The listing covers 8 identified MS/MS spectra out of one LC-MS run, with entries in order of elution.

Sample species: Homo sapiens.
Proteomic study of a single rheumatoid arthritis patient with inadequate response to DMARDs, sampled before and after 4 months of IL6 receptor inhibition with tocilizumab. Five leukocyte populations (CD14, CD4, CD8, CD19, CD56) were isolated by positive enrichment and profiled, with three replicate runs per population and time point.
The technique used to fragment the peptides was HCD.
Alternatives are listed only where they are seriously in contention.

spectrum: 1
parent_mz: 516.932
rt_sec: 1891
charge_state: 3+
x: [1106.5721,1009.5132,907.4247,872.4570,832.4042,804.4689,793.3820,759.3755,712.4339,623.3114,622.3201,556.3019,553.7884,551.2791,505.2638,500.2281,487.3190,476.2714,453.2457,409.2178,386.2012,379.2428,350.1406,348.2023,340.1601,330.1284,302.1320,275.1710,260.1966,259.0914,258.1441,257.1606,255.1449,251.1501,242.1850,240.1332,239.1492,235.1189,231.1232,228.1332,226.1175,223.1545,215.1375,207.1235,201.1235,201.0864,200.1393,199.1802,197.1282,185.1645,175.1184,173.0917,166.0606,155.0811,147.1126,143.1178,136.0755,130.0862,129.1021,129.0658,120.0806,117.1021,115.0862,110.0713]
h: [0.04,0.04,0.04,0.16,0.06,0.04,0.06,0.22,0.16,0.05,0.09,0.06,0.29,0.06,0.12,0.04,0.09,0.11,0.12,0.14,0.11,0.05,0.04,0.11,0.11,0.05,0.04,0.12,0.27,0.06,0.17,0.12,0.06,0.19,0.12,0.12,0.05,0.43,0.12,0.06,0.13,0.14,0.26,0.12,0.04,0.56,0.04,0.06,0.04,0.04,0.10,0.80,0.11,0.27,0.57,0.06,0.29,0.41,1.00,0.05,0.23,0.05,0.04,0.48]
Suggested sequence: AEELPHIHAFEQK
Confidence in the match: near certain
Explained peaks:
m/z 147.1126: y1 +K
m/z 275.1710: y2 +Q
m/z 551.2791: y4 +FE
m/z 622.3201: y5 +A
m/z 759.3755: y6 +H
m/z 872.4570: y7 +I
m/z 1009.5132: y8 +H
m/z 505.2638: y8²⁺
m/z 1106.5721: y9 +P
m/z 553.7884: y9²⁺
m/z 201.0864: b2 +AE
m/z 330.1284: b3 +E
m/z 129.1021: y1-H2O
m/z 130.0862: y1-NH3
m/z 257.1606: y2-H2O
m/z 258.1441: y2-NH3
m/z 386.2012: y3-H2O
m/z 173.0917: a2
m/z 302.1320: a3
m/z 207.1235: int(PH-CO)
m/z 223.1545: int(HI-CO)
m/z 235.1189: int(PH)
m/z 251.1501: int(HI)
m/z 259.0914: int(EE)
m/z 348.2023: int(LPH)
m/z 110.0713: immonium H
m/z 120.0806: immonium F

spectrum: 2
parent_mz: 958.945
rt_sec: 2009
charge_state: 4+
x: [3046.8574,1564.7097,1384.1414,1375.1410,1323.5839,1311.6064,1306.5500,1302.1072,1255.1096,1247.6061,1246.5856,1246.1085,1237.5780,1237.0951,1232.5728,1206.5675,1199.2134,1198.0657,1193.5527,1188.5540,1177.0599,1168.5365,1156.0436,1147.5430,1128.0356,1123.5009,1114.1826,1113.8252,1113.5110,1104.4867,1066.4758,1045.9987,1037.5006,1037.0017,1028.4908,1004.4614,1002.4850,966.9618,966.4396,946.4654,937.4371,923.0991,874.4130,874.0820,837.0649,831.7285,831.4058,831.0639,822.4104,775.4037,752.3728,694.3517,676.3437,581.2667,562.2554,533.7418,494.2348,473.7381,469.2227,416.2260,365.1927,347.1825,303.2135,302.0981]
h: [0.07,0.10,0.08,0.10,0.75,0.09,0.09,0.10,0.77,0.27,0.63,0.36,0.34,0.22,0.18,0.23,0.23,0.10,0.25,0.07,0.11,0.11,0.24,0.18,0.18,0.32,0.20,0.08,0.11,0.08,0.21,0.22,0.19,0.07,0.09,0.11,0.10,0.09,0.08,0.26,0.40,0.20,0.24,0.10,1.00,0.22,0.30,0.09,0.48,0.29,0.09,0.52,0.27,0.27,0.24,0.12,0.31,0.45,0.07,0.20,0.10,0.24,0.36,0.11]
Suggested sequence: HVQESLQDEGAEPTGYSAELSSEGIRDDRNEEKR with an M+1 precursor
Confidence in the match: very likely
Explained peaks:
m/z 303.2135: y2 +KR
m/z 416.2260: y6²⁺
m/z 946.4654: y7 +D
m/z 473.7381: y7²⁺
m/z 966.9618: y16²⁺
m/z 1002.4850: y17²⁺ +A
m/z 1045.9987: y18²⁺ +S
m/z 1156.0436: y20²⁺ +GY
m/z 1206.5675: y21²⁺ +T
m/z 1255.1096: y22²⁺ +P
m/z 837.0649: y22³⁺
m/z 1113.5110: y30³⁺
m/z 1199.2134: y32³⁺ +QE
m/z 365.1927: b3 +HVQ
m/z 494.2348: b4 +E
m/z 581.2667: b5 +S
m/z 694.3517: b6 +L
m/z 822.4104: b7 +Q
m/z 937.4371: b8 +D
m/z 469.2227: b8²⁺
m/z 1066.4758: b9 +E
m/z 533.7418: b9²⁺
m/z 1123.5009: b10 +G
m/z 562.2554: b10²⁺
m/z 1323.5839: b12 +AE
m/z 1037.0017: y18-H2O²⁺
m/z 1037.5006: y18-NH3²⁺
m/z 1147.5430: y20-NH3²⁺
m/z 1198.0657: y21-NH3²⁺
m/z 1246.1085: y22-H2O²⁺
m/z 1246.5856: y22-NH3²⁺
m/z 1375.1410: y25-NH3²⁺
m/z 347.1825: b3-H2O
m/z 676.3437: b6-H2O
m/z 1306.5500: b12-NH3
m/z 302.0981: int(DEG)

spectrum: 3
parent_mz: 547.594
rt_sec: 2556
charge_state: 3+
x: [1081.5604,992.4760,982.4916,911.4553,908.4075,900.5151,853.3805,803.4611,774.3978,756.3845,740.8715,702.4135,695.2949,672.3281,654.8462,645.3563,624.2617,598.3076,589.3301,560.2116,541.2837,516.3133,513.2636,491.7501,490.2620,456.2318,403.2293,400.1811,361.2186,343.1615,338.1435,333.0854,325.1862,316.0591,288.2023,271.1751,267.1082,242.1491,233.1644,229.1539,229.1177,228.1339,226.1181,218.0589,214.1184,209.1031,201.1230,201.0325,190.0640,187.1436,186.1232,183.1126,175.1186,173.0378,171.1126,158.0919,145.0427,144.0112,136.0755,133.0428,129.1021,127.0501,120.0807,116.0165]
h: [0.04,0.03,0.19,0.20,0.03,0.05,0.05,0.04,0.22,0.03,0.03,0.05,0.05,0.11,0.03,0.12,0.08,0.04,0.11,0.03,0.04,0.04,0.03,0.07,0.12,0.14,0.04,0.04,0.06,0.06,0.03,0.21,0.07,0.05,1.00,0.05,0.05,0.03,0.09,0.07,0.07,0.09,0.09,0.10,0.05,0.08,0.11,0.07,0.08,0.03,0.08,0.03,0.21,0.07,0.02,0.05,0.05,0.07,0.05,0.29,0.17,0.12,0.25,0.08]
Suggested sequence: C[Carbamidomethyl]GDLNVAHEEIDLR
Confidence in the match: near certain
Explained peaks:
m/z 175.1186: y1 +R
m/z 288.2023: y2 +L
m/z 403.2293: y3 +D
m/z 516.3133: y4 +I
m/z 645.3563: y5 +E
m/z 774.3978: y6 +E
m/z 911.4553: y7 +H
m/z 456.2318: y7²⁺
m/z 982.4916: y8 +A
m/z 491.7501: y8²⁺
m/z 1081.5604: y9 +V
m/z 541.2837: y9²⁺
m/z 598.3076: y10²⁺ +N
m/z 654.8462: y11²⁺ +L
m/z 740.8715: y13²⁺ +GD
m/z 218.0589: b2 +C[Carbamidomethyl]G
m/z 333.0854: b3 +D
m/z 560.2116: b5 +LN
m/z 158.0919: y1-NH3
m/z 271.1751: y2-NH3
m/z 756.3845: y6-H2O
m/z 133.0428: a1
m/z 190.0640: a2
m/z 171.1126: int(VA)
m/z 186.1232: int(NV-CO)
m/z 201.1230: int(DL-CO)
m/z 209.1031: int(AH)
m/z 214.1184: int(NV)
m/z 228.1339: int(LN)
m/z 229.1177: int(DL)
m/z 267.1082: int(HE)
m/z 338.1435: int(AHE)
m/z 343.1615: int(DLN)
m/z 400.1811: int(GDLN)

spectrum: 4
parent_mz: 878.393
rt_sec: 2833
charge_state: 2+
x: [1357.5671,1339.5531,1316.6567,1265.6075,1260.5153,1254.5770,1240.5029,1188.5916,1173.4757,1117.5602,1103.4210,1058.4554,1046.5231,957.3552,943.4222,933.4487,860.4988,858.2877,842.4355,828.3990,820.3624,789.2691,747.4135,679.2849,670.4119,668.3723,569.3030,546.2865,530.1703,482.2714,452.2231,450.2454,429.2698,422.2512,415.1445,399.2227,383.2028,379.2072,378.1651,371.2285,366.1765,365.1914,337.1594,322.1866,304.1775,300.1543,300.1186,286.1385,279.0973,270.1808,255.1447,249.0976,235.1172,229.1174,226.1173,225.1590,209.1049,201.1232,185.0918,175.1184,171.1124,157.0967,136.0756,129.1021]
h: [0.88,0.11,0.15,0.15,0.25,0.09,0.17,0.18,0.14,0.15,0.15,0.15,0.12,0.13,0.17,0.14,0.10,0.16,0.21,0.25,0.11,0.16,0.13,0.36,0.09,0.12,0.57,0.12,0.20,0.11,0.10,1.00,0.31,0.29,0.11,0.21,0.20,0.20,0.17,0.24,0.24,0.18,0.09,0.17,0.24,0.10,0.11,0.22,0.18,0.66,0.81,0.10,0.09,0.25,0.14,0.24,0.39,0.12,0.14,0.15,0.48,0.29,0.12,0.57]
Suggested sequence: LGVEPSDDDC[Carbamidomethyl]VSVQHV
Confidence in the match: near certain
Explained peaks:
m/z 255.1447: y2 +HV
m/z 383.2028: y3 +Q
m/z 482.2714: y4 +V
m/z 569.3030: y5 +S
m/z 668.3723: y6 +V
m/z 828.3990: y7 +C[Carbamidomethyl]
m/z 943.4222: y8 +D
m/z 1058.4554: y9 +D
m/z 1173.4757: y10 +D
m/z 1260.5153: y11 +S
m/z 1357.5671: y12 +P
m/z 679.2849: y12²⁺
m/z 171.1124: b2 +LG
m/z 270.1808: b3 +V
m/z 399.2227: b4 +E
m/z 365.1914: y3-H2O
m/z 366.1765: y3-NH3
m/z 1339.5531: y12-H2O
m/z 371.2285: a4
m/z 286.1385: int(GVE)
m/z 300.1186: int(PSD)
m/z 415.1445: int(PSDD)
m/z 452.2231: int(SVQH)
m/z 530.1703: int(PSDDD)

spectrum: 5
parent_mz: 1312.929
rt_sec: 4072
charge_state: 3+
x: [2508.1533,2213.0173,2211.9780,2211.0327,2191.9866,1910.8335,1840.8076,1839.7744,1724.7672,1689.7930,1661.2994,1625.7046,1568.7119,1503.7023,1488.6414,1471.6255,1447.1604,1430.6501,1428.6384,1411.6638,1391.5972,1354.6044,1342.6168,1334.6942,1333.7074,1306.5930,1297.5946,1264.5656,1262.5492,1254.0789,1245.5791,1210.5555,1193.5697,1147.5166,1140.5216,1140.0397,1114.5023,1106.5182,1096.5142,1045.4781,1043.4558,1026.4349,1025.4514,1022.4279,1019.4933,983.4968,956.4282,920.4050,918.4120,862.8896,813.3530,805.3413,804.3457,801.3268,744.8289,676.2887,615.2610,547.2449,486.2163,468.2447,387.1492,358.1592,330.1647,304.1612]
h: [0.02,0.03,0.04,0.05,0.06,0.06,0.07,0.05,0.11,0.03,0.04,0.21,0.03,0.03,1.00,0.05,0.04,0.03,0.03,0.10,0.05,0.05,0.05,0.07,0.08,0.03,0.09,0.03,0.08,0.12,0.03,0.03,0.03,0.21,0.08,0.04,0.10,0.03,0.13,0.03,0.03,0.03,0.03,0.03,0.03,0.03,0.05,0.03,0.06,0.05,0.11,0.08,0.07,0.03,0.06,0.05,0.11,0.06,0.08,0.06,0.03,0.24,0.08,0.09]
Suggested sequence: SDLQEEGKNAINSPM[Oxidation]SPALVDVHPEDTQLEENEER
Confidence in the match: very likely
Explained peaks:
m/z 304.1612: y2 +ER
m/z 547.2449: y4 +NE
m/z 676.2887: y5 +E
m/z 805.3413: y6 +E
m/z 918.4120: y7 +L
m/z 1147.5166: y9 +TQ
m/z 1262.5492: y10 +D
m/z 1391.5972: y11 +E
m/z 1488.6414: y12 +P
m/z 744.8289: y12²⁺
m/z 1625.7046: y13 +H
m/z 813.3530: y13²⁺
m/z 1724.7672: y14 +V
m/z 862.8896: y14²⁺
m/z 1839.7744: y15 +D
m/z 920.4050: y15²⁺
m/z 1245.5791: y33³⁺
m/z 2213.0173: b21
m/z 1471.6255: y12-NH3
m/z 804.3457: y13-H2O²⁺
m/z 387.1492: int(QEE)
m/z 486.2163: int(DLQE)

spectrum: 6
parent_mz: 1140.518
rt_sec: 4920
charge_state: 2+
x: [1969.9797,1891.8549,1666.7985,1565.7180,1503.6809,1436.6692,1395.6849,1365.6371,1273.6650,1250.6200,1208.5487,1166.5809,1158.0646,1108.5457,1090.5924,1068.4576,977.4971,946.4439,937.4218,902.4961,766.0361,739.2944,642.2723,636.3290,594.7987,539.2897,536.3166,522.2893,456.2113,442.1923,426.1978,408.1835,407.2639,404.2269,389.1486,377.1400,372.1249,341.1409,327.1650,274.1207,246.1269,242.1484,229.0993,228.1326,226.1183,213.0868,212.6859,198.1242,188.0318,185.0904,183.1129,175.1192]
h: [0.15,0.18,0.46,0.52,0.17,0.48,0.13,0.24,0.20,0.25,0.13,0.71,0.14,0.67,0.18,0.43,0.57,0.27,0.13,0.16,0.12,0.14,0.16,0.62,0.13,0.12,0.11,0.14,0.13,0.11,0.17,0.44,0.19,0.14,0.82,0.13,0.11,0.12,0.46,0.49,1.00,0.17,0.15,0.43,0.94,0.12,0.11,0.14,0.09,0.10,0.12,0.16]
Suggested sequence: C[Carbamidomethyl]LDPQTEADC[Carbamidomethyl]INNINDFLK
Confidence in the match: near certain
Explained peaks:
m/z 407.2639: y3 +FLK
m/z 522.2893: y4 +D
m/z 636.3290: y5 +N
m/z 977.4971: y8 +NNI
m/z 1090.5924: y9 +I
m/z 1250.6200: y10 +C[Carbamidomethyl]
m/z 1365.6371: y11 +D
m/z 1436.6692: y12 +A
m/z 1565.7180: y13 +E
m/z 1666.7985: y14 +T
m/z 1891.8549: y16 +PQ
m/z 946.4439: y16²⁺
m/z 274.1207: b2 +C[Carbamidomethyl]L
m/z 389.1486: b3 +D
m/z 937.4218: y16-H2O²⁺
m/z 246.1269: a2
m/z 185.0904: int(DP-CO)
m/z 198.1242: int(PQ-CO)
m/z 213.0868: int(DP)
m/z 226.1183: int(PQ)
m/z 228.1326: int(IN)
m/z 327.1650: int(PQT)
m/z 341.1409: int(DPQ)
m/z 442.1923: int(DPQT)
m/z 642.2723: int(PQTEAD)

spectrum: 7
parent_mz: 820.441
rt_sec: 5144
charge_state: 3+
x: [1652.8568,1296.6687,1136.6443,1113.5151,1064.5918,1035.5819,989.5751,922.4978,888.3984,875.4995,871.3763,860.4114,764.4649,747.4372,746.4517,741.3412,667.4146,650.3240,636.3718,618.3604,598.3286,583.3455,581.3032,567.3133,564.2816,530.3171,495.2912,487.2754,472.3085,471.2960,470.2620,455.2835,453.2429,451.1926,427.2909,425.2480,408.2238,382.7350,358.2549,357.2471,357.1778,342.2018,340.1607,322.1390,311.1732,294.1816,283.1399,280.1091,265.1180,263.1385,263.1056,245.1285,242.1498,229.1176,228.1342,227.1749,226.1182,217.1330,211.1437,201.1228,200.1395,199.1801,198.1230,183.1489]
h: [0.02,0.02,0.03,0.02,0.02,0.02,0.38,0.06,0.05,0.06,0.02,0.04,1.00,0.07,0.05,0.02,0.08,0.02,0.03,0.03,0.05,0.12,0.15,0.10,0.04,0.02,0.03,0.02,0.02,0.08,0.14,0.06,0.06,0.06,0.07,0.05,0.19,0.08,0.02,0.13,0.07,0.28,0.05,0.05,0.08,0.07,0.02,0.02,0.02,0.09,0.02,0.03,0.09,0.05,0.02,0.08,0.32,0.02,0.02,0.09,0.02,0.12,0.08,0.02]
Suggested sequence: ILDIQPQGGLQC[Carbamidomethyl]FPQPPVNPLK
Confidence in the match: near certain
Explained peaks:
m/z 357.2471: y3 +PLK
m/z 471.2960: y4 +N
m/z 667.4146: y6 +PV
m/z 764.4649: y7 +P
m/z 382.7350: y7²⁺
m/z 989.5751: y9 +PQ
m/z 495.2912: y9²⁺
m/z 1136.6443: y10 +F
m/z 1296.6687: y11 +C[Carbamidomethyl]
m/z 227.1749: b2 +IL
m/z 342.2018: b3 +D
m/z 455.2835: b4 +I
m/z 583.3455: b5 +Q
m/z 922.4978: b9
m/z 1035.5819: b10 +L
m/z 747.4372: y7-NH3
m/z 875.4995: y8-NH3
m/z 199.1801: a2
m/z 427.2909: a4
m/z 183.1489: int(PL-CO)
m/z 198.1230: int(QP-CO)
m/z 201.1228: int(LD-CO)
m/z 211.1437: int(PL)
m/z 217.1330: int(FP-CO)
m/z 226.1182: int(QP)
m/z 228.1342: int(GGL)
m/z 229.1176: int(LD)
m/z 242.1498: int(IQ)
m/z 245.1285: int(FP)
m/z 283.1399: int(PQG)
m/z 294.1816: int(PPV)
m/z 311.1732: int(PVN)
m/z 340.1607: int(PQGG)
m/z 357.1778: int(DIQ)
m/z 408.2238: int(PPVN)
m/z 453.2429: int(PQGGL)
m/z 470.2620: int(LDIQ)
m/z 581.3032: int(PQGGLQ)
m/z 618.3604: int(PPVNPL)

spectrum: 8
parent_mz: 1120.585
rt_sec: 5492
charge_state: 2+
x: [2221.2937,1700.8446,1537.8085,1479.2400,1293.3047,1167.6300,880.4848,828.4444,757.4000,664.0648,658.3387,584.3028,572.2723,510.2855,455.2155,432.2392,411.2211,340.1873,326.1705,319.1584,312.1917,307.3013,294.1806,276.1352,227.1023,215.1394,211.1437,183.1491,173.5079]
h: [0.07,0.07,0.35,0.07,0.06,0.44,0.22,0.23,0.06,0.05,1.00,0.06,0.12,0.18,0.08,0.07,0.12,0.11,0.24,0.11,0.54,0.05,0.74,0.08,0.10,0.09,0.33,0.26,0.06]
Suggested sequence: DIPITYPTTAPEIAVPELDGK
Confidence in the match: very likely
Explained peaks:
m/z 319.1584: y3 +DGK
m/z 432.2392: y4 +L
m/z 658.3387: y6 +PE
m/z 757.4000: y7 +V
m/z 828.4444: y8 +A
m/z 1167.6300: y11 +PEI
m/z 1537.8085: y15
m/z 1700.8446: y16 +Y
m/z 326.1705: b3 +DIP
m/z 183.1491: int(IP-CO)
m/z 211.1437: int(IP)
m/z 215.1394: int(IT)
m/z 227.1023: int(PE)
m/z 294.1806: int(PIT-H2O)
m/z 312.1917: int(PIT)
m/z 340.1873: int(PEI)
m/z 411.2211: int(APEI)
m/z 455.2155: int(PELD)